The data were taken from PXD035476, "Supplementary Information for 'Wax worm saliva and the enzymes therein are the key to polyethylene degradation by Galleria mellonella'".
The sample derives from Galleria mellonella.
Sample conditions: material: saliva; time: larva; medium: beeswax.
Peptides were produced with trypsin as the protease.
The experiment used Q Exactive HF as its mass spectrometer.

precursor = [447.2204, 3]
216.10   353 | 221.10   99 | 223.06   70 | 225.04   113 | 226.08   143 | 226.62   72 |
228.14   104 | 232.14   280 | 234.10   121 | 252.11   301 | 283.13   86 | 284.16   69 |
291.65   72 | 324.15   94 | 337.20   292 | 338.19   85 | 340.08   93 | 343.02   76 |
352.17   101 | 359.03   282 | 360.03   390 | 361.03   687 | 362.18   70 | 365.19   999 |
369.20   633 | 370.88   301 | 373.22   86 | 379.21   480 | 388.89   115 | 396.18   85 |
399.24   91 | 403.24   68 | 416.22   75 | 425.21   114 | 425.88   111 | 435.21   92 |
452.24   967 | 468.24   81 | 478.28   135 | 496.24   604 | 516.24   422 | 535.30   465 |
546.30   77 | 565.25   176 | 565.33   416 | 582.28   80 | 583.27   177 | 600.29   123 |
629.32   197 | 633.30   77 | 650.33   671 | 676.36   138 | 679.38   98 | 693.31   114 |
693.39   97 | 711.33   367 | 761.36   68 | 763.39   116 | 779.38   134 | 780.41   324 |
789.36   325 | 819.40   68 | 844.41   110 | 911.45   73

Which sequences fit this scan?
1) HGGIMSQIM(ox)HGR - 0.99

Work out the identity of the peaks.
365.19 b4 | 452.24 y4-CH4SO | 369.20 y3 | 496.24 b5 | 516.24 y4 | 711.33 b7 | 780.41 y7-CH4SO | 252.11 b3 | 337.20 a4 | 232.14 y2 | 629.32 y5 | 583.27 b6 | 565.25 b6-H2O | 234.10 b3-H2O | 693.31 b7-H2O | 425.88 parent-CH4SO(3+) | 844.41 y7 | 228.14 internal-GGI | 352.17 y3-NH3 | 283.13 b6-H2O(2+) | 468.24 a5 | 911.45 y8-CH4SO

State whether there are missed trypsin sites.
No, none.

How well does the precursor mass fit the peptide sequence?
The m/z calculates to 447.2168, so the error is +8.1 ppm.